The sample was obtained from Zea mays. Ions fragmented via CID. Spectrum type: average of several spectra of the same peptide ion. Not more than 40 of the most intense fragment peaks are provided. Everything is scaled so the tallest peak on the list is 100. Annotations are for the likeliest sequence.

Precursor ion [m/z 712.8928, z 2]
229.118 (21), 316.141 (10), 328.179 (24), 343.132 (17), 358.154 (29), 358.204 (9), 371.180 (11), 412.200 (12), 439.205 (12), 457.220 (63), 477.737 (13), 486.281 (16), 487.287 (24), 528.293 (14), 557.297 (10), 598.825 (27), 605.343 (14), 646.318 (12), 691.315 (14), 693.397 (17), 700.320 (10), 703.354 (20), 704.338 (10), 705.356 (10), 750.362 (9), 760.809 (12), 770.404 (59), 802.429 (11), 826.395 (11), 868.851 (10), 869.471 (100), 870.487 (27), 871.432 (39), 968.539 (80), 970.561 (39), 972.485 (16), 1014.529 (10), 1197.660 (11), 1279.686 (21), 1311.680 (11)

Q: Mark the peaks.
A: 486.281 (y4), 770.404 (y6), 869.471 (y7), 968.539 (y8), 598.825 (y10^2+), 1311.680 (y11), 358.154 (b3), 457.220 (b4), 229.118 (internal EV), 328.179 (internal EVV), 870.487 (y7 isotope)

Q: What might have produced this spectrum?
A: LDEVVVFHPLEK
Probability correct: 99%